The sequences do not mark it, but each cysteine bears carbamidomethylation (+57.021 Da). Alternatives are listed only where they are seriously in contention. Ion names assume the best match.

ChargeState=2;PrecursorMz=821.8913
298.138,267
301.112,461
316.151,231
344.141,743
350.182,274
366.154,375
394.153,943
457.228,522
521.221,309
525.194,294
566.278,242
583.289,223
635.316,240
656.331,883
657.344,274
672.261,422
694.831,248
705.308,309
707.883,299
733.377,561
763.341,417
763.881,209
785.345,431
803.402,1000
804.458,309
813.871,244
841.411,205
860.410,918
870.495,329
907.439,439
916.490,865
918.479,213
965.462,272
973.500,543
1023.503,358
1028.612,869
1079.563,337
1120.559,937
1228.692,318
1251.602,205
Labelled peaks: 763.34: y6, 1023.50: y8 +LF, 344.14: b3 +DEV, 457.23: b4 +L, 733.38: b6 +YL, 316.15: a3
Putative peptide: DEVLYLFP[+15.9949]SDLCR
Probability correct: 0.35
Lower-ranked matches: anything else (0.65)

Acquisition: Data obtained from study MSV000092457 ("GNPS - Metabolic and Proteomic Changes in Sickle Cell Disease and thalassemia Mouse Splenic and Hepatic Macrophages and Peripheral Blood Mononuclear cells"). Species of origin: Mus musculus. Sample conditions: material: spleen macrophages; health: beta-thalassemia; genotype: Hbbth3/+ (heterozygous beta1/beta2 globin deletion). Digestion: trypsin. The mass spectrometer was timsTOF Pro 2.